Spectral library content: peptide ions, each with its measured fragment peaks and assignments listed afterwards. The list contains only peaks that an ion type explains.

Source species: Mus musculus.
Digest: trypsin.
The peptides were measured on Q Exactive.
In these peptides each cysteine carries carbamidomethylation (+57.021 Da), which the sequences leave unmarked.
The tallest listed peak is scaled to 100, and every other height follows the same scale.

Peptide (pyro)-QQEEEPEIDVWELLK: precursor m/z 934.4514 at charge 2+
227.103	27	internal EP
240.098	67	b2
241.082	47	internal EE-18
259.093	64	internal EE
260.197	9	y2
341.147	9	a3
352.115	49	b3-17
369.141	52	b3
455.214	15	internal PEID
498.183	14	b4
502.325	13	y4
554.282	15	internal PEIDV
688.405	12	y5
787.470	12	y6
902.495	31	y7
1241.681	100	y10
ID confidence: high

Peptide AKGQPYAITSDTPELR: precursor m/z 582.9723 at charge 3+
136.076	44	imm Y
175.119	34	y1
288.203	39	y2
332.161	24	internal PYA
514.299	41	y4
615.346	83	y5
645.333	70	b6
716.370	93	b7
817.408	100	y7
829.457	25	b8
918.450	90	y8
ID confidence: high